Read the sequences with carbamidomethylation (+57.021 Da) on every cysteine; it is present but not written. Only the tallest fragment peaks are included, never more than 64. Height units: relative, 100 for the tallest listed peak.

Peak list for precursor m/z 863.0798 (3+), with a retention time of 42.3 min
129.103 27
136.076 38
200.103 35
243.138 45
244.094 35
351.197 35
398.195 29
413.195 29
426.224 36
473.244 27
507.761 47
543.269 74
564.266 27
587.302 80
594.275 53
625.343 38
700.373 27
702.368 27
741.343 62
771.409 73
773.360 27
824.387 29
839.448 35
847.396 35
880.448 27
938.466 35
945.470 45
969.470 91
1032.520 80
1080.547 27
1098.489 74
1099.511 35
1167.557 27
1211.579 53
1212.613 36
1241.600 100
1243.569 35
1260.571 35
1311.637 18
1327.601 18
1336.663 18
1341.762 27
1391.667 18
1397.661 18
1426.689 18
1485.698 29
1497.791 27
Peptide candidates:
- AQLHHAIM[+15.9949]NASSVIEEVFNDFAK, probability 0.90
Formula: C114H175N31O36S
Monoisotopic mass: 2586.2537 Da
Error: -13.9 ppm
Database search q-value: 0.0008
Species: Helicobacter pylori
Peak annotations:
ion	m/z
y1-18	129.103
b2	200.103
b9-18(2+)	507.761
b10-18(2+)	543.269
b5	587.302
y6	741.343
y8	969.470
b9	1032.520
y9	1098.489
y10	1211.579
b12-17	1260.571

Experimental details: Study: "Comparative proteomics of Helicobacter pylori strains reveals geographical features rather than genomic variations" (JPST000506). Recorded for this sample: organism: Helicobacter pylori. Proteins were subjected to digestion with trypsin.